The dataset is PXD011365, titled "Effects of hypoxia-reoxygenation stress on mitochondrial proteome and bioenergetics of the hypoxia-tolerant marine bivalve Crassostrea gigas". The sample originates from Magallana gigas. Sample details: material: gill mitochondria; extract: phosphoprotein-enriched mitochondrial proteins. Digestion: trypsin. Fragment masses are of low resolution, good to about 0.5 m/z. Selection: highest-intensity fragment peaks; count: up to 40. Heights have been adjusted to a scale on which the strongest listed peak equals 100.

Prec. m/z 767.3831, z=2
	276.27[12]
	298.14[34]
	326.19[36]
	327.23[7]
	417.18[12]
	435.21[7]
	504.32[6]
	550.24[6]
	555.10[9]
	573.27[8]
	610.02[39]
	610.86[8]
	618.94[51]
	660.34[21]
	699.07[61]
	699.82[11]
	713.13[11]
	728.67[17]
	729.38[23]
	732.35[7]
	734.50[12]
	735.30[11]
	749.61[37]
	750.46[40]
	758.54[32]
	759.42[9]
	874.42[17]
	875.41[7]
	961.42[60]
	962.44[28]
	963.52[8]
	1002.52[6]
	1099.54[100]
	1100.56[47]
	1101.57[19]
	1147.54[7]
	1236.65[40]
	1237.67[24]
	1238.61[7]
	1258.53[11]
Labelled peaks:
276.27: y2+ +TR
1099.54: y10+
550.24: y10++
1236.65: y11+ +H
618.94: y11++
699.07: y12++ +C(+57.02)
298.14: b2+ +HC(+57.02)
435.21: b3+ +H
1258.53: b11+
417.18: b3-H2O+
660.34: y6+ or b5+
874.42: b7+ or y8+
758.54: parent-H2O++
1100.56: y10+ isotope
1237.67: y11+ isotope
Leading candidate: HC(+57.02)HPQTIGVVETR (prob. 99%)
Molecular formula: C64H104N22O20S; Backbone bonds with an ion: 4 of 12; Stretches of unproven order: P4-E11, T12-R13